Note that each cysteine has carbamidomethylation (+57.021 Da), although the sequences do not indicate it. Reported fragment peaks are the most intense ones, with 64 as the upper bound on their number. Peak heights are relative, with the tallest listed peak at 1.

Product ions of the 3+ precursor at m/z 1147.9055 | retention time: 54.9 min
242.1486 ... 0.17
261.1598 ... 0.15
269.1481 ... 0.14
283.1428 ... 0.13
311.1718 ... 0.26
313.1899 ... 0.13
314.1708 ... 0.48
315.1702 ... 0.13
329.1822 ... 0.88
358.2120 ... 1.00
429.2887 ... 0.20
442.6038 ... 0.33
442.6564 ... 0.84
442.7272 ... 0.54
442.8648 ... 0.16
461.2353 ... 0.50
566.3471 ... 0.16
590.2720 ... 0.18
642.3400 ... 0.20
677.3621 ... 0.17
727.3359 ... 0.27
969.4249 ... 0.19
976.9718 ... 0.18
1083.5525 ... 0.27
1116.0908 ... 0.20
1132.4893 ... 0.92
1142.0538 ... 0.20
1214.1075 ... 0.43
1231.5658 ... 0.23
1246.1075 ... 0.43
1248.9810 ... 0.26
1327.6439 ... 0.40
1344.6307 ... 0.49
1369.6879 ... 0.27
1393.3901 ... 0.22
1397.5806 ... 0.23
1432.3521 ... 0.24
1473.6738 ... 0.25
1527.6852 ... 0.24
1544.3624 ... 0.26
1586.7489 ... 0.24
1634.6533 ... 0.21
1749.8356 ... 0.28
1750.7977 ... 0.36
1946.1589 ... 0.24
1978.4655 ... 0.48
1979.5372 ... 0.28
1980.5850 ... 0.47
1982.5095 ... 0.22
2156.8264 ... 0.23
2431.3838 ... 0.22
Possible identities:
1. AELSQLFYPLFVHM(ox)YLELVYNQHENEAK 0.90
Modified residues: oxidation on M14; Molecular formula: C160H233N37O46S; Calculated monoisotopic mass: 3440.6751 Da; Share of listed intensity explained: 40%; Cleavages seen: 12 of 27; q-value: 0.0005; Protein: Transcription initiation factor TFIID subunit 5 (TAF5, Q15542); Species: Homo sapiens; Measured neutral mass: 3440.695 Da; Residues whose order the peaks leave open: A1-L3, S4-L6, F7-M14, N21-Q22, N25-K28
Explained peaks: {"int(PLF)": 358.2120, "y_9": 1132.4893, "y_3-H2O": 329.1822, "y_4": 461.2353, "y_11": 1344.6307, "b_3": 314.1708, "y_11-NH3": 1327.6439, "y_14": 1749.8356, "y_6": 727.3359, "y_12": 1473.6738, "y_13": 1586.7489, "y_10": 1231.5658, "b_6": 642.3400, "y_8": 969.4249, "y_5": 590.2720}

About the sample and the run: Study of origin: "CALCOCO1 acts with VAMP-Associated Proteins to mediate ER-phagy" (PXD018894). Material from Homo sapiens was analysed. Conditions of this sample: strain: Flp-In T-REx HEK293; material: cell lysate; genotype: stable expression of EGFP-CALCOCO1; treatment: bait: EGFP-CALCOCO1; extract: GFP immunoprecipitate. The peptides come from proteins digested with trypsin. Precursors were fragmented using HCD; instrument: Q Exactive.